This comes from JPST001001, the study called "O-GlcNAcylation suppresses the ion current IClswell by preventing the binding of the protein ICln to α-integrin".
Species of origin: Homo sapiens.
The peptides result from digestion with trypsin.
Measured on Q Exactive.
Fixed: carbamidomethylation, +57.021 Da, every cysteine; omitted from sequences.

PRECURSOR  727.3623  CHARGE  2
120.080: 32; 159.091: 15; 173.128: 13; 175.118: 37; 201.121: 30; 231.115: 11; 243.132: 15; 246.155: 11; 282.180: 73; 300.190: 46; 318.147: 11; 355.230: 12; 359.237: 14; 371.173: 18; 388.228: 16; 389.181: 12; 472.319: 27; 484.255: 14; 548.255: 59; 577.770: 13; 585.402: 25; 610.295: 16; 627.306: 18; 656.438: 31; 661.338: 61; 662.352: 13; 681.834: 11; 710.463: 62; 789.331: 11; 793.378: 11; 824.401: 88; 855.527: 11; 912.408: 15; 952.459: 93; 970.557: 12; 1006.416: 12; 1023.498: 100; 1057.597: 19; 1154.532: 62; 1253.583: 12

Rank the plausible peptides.
LSVMAQYLCNVR (firm, 99%)

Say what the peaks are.
173.128 a2, 175.118 y1, 201.121 b2, 231.115 int. VM, 282.180 b3-18, 300.190 b3, 318.147 int. SVM, 388.228 y3, 389.181 int. SVMA, 484.255 b5-18, 548.255 y4, 577.770 y9^2+, 627.306 y10^2+, 661.338 y5, 793.378 b7, 824.401 y6, 952.459 y7, 1023.498 y8, 1154.532 y9, 1253.583 y10